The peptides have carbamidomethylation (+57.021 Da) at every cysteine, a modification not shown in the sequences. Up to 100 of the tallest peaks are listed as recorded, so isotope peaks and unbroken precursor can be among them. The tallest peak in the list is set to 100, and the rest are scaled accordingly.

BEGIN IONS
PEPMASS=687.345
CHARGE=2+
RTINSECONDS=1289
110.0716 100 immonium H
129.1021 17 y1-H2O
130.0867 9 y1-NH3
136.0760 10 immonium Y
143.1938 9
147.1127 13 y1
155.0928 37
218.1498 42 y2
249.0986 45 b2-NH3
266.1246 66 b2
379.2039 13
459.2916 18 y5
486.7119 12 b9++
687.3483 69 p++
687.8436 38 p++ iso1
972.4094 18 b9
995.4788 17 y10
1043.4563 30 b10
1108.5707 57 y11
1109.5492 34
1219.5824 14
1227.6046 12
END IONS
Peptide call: HQLGDNSYGAIAK
Estimated confidence: 99%
PTMs: none; Monoisotopic mass: 1372.6735 Da; Backbone bonds with an ion: 7 of 12; Precursor neutral mass: 1372.675 Da; Stretches of unproven order: H1-Q2, G4-Y8

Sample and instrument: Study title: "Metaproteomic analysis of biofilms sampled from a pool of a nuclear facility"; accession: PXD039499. The sample: organism: biofilm bacterial community (Sphingomonas, Caulobacter, Acidovorax); material: biofilm scraped from pool wall; setting: storage pool for radioactive materials in a nuclear facility. Digestion was done with trypsin. Tandem mass spectra were obtained on Q Exactive HF.